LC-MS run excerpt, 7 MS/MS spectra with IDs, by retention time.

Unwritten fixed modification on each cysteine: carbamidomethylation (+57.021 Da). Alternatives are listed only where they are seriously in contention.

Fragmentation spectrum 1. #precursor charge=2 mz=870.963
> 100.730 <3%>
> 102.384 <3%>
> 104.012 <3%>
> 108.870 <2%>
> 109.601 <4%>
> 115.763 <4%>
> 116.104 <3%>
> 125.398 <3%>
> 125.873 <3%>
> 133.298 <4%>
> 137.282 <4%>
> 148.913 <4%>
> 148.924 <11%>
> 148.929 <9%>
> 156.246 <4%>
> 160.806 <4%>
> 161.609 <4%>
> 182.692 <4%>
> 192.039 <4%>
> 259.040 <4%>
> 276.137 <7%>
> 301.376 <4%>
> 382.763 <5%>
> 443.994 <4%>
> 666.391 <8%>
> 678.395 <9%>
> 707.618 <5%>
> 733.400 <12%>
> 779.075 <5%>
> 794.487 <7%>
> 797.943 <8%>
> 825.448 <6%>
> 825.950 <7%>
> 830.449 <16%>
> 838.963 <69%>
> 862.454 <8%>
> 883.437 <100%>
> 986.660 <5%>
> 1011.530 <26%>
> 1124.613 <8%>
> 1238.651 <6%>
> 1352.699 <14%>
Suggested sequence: M(ox)KLNNLKPAAGSTHSR (0.90)
Backbone bonds with an ion: 6 of 15
Order not fixed by the main ion series: M1-K2, P8-R16
Fragment matches: b2 at 276.14, b6-CH4SO at 666.39, y14²⁺ at 733.40, b7-CH4SO at 794.49, precursor-CH4SO²⁺ at 838.96, precursor-NH3²⁺ at 862.45, y9 at 883.44, y10 at 1011.53, y11 at 1124.61, y12 at 1238.65, y13 at 1352.70

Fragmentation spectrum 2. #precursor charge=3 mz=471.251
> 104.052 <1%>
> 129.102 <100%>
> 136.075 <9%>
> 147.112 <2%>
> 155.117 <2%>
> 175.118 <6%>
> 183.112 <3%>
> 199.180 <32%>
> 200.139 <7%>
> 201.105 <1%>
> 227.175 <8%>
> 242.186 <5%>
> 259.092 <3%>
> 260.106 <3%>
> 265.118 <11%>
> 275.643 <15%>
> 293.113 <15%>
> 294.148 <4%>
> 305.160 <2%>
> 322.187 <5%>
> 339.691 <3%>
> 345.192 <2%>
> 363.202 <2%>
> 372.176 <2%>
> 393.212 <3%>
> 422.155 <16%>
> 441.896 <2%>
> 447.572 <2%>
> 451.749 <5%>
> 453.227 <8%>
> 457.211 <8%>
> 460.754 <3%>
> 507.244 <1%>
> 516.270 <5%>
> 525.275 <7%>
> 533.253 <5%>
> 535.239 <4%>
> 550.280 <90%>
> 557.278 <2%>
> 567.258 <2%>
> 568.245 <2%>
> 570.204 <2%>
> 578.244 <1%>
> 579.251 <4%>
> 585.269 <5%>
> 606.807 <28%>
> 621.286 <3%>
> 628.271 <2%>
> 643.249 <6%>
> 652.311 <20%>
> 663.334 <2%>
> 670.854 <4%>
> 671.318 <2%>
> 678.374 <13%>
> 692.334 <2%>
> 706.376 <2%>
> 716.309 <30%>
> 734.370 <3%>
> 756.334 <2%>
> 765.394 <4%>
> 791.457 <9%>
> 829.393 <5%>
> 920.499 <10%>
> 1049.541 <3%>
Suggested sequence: AKYEELKPMFR (0.99)
Backbone bonds with an ion: 10 of 10
Order not fixed by the main ion series: none
Fragment matches: M immonium at 104.05, Y immonium at 136.08, y1 at 175.12, b2-NH3 at 183.11, b2 at 200.14, internal LK at 242.19, internal EE at 259.09, internal YE-CO at 265.12, y4²⁺ at 275.64, internal YE at 293.11, y2-NH3 at 305.16, y2 at 322.19, y5²⁺ at 339.69, b3-H2O at 345.19, b3 at 363.20, internal EEL at 372.18, internal YEE at 422.16, y10³⁺ at 447.57, y7-H2O²⁺ at 451.75, y3 at 453.23, y7²⁺ at 460.75, y8-H2O²⁺ at 516.27, y8²⁺ at 525.28, y4-NH3 at 533.25, internal YEEL at 535.24, y4 at 550.28, y9²⁺ at 606.81, b5 at 621.29, y10²⁺ at 670.85, y5 at 678.37, precursor²⁺ at 706.38, b6 at 734.37, y6 at 791.46, y7 at 920.50, y8 at 1049.54

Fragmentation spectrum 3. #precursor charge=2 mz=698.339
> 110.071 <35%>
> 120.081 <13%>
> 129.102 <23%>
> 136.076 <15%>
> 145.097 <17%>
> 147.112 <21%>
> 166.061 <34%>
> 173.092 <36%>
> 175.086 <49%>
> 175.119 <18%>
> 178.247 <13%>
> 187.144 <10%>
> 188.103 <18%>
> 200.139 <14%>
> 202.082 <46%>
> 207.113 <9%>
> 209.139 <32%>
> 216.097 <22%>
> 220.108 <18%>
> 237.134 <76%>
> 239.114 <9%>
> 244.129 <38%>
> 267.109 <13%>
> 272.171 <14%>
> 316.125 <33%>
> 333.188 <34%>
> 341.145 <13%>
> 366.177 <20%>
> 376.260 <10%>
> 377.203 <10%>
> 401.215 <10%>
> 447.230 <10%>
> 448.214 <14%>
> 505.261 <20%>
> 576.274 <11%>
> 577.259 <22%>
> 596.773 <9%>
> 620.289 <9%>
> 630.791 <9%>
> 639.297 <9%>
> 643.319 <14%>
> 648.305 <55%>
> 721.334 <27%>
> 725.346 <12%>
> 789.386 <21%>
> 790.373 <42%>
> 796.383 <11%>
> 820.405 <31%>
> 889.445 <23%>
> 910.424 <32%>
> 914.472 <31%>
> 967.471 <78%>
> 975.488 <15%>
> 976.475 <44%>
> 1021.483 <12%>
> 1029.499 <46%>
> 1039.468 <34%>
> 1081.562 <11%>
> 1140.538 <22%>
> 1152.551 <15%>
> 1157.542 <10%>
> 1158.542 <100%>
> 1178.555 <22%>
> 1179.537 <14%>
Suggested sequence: SNNIFVTDGATEK (0.99)
Backbone bonds with an ion: 9 of 12
Order not fixed by the main ion series: S1-N2, G9-A10, T11-E12
Fragment matches: F immonium at 120.08, y1-H2O at 129.10, y1 at 147.11, b2 at 202.08, b3 at 316.13, y3 at 377.20, y5 at 505.26, b5 at 576.27, y6 at 620.29, y7 at 721.33, y8 at 820.41, y9 at 967.47
Likely co-fragmented peptide: VHEDGTITFGYR (2+), giving y1 at 175.12, b2 at 237.13, b3 at 366.18, y5 at 643.32, y8 at 914.47, y9 at 1029.50, y10 at 1158.54

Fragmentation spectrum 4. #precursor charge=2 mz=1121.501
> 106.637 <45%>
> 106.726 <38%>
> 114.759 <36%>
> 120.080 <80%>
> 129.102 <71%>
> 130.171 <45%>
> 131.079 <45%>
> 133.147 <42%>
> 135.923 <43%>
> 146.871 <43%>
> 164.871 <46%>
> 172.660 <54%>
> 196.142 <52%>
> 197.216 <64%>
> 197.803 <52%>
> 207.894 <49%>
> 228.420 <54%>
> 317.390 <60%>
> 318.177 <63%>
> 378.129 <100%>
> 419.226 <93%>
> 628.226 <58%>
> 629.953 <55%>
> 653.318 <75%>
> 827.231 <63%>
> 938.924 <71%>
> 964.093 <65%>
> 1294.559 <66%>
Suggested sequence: DDFLKNNTYDAEYYATNGK (0.90)
Backbone bonds with an ion: 5 of 18
Order not fixed by the main ion series: D1-F3, L4-T8, Y9-Y13, Y14-A15, N17-K19
Fragment matches: F immonium at 120.08, y1-H2O at 129.10, y3 at 318.18, b3 at 378.13, y4 at 419.23, y6 at 653.32, y11 at 1294.56

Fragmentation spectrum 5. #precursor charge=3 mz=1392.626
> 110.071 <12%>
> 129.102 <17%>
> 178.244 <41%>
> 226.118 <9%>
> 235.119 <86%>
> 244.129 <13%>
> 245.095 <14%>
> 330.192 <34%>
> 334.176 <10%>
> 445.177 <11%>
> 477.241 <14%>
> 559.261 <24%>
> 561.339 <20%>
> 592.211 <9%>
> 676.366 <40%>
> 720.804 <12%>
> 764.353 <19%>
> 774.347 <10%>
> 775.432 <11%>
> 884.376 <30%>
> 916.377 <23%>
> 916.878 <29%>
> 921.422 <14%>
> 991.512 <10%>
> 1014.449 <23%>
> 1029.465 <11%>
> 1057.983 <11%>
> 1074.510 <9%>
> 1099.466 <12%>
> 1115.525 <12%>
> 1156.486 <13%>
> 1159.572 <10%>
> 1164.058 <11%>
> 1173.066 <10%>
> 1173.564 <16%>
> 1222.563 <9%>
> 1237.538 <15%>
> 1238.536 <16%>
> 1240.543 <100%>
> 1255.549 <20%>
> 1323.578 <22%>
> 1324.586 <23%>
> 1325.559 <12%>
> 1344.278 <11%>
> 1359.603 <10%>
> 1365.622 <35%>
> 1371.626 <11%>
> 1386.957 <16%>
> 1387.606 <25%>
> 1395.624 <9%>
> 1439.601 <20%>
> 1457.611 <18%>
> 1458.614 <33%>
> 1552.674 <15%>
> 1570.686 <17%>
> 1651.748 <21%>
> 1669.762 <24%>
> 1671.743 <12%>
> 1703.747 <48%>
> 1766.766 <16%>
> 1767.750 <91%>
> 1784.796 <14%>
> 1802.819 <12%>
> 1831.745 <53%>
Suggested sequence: HPINDGGTFCGVSDLVDKYGLVPM(ox)EAM(ox)PESYSAENTSR (0.90)
Backbone bonds with an ion: 14 of 37
Order not fixed by the main ion series: H1-P2, I3-C10, S13-D14, K18-V22, P23-E25, A26-M27, P28-E29, S30-Y31, S32-E34, N35-R38
Fragment matches: H immonium at 110.07, b2 at 235.12, internal DK at 244.13, internal PM(ox) at 245.10, b3-H2O at 330.19, internal YGL at 334.18, internal PM(ox)EA at 445.18, y4 at 477.24, b5-H2O at 559.26, internal PM(ox)EAM(ox) at 592.21, y7 at 764.35, b8-H2O at 774.35, y16-CH4SO²⁺ at 884.38, y16²⁺ at 916.38, y16²⁺+i at 916.88, b9-H2O at 921.42, y9 at 1014.45, b19-H2O²⁺ at 1029.47, b20-H2O²⁺ at 1057.98, b10 at 1099.47, b11 at 1156.49, b22-H2O²⁺ at 1164.06, b22²⁺ at 1173.07, b22²⁺+i at 1173.56, b12-H2O at 1237.54, b12-NH3 at 1238.54, y11 at 1240.54, b12 at 1255.55, y12-CH4SO at 1323.58, y12-CH4SO+i at 1324.59, b13-NH3 at 1325.56, precursor-NH3³⁺ at 1386.96, b14-H2O at 1439.60, b14 at 1457.61, y13 at 1458.61, b15-H2O at 1552.67, b15 at 1570.69, b16-H2O at 1651.75, b16 at 1669.76, b17-H2O at 1766.77, b17-NH3 at 1767.75, b17 at 1784.80, y16 at 1831.75

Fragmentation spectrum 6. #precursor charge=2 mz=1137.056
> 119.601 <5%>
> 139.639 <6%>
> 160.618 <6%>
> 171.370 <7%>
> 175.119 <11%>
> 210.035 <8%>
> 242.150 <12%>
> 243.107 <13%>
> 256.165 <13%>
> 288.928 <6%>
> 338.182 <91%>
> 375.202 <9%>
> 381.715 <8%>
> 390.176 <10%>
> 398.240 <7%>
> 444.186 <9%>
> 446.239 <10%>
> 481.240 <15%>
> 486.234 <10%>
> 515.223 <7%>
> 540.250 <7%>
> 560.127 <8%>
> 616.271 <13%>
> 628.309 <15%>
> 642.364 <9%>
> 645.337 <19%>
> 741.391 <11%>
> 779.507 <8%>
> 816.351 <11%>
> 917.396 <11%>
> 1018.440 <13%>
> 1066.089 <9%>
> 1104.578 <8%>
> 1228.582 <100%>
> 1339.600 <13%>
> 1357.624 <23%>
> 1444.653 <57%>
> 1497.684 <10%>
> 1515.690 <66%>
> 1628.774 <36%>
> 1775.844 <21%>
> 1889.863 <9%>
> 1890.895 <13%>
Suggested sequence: AALQNFLASEPITTAEYDYR (0.99)
Backbone bonds with an ion: 13 of 19
Order not fixed by the main ion series: A1-L3, Q4-N5, P11-I12, A15-E16, Y17-D18
Fragment matches: y1 at 175.12, internal LQ at 242.15, internal QN at 243.11, b3 at 256.17, y2 at 338.18, internal NFL at 375.20, internal QNF at 390.18, internal NFLA at 446.24, b5-NH3 at 481.24, y4 at 616.27, b6-NH3 at 628.31, b6 at 645.34, b7-NH3 at 741.39, y6 at 816.35, y7 at 917.40, y8 at 1018.44, y10 at 1228.58, y11 at 1357.62, y12 at 1444.65, y13-H2O at 1497.68, y13 at 1515.69, y14 at 1628.77, y15 at 1775.84

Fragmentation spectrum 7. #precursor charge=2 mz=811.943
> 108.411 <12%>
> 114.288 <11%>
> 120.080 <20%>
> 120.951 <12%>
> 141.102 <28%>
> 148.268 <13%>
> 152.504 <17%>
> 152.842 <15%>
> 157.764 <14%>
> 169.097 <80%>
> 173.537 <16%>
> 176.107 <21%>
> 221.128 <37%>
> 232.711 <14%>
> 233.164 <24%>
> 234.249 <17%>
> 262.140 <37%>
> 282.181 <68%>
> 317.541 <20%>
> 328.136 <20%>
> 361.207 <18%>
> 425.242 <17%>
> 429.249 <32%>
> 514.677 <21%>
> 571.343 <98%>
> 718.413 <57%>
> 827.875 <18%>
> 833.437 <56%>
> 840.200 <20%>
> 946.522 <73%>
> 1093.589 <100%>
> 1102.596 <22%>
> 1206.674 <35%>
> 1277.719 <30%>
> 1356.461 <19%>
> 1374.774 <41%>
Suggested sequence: FTPALFIDFPLVDK (0.99)
Backbone bonds with an ion: 10 of 13
Order not fixed by the main ion series: F1-T2, P10-L11, D13-K14
Fragment matches: F immonium at 120.08, internal PA-CO at 141.10, internal PA at 169.10, a2 at 221.13, y2 at 262.14, internal PAL at 282.18, y3 at 361.21, internal PALF at 429.25, y5 at 571.34, y6 at 718.41, y7 at 833.44, y8 at 946.52, y9 at 1093.59, y10 at 1206.67, y11 at 1277.72, y12 at 1374.77

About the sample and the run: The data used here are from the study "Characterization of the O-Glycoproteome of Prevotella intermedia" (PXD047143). The sample was prepared from Prevotella intermedia ATCC 25611 = DSM 20706. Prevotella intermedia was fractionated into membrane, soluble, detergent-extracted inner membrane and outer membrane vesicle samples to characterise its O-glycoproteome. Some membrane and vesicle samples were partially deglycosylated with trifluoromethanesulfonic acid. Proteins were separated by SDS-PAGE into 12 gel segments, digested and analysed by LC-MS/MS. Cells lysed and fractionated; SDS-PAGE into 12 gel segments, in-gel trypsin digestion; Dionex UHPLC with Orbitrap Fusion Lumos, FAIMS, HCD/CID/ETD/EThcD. Recorded for this sample: strain: ATCC 25611. Digestion: trypsin. MS instrument: Orbitrap Fusion Lumos.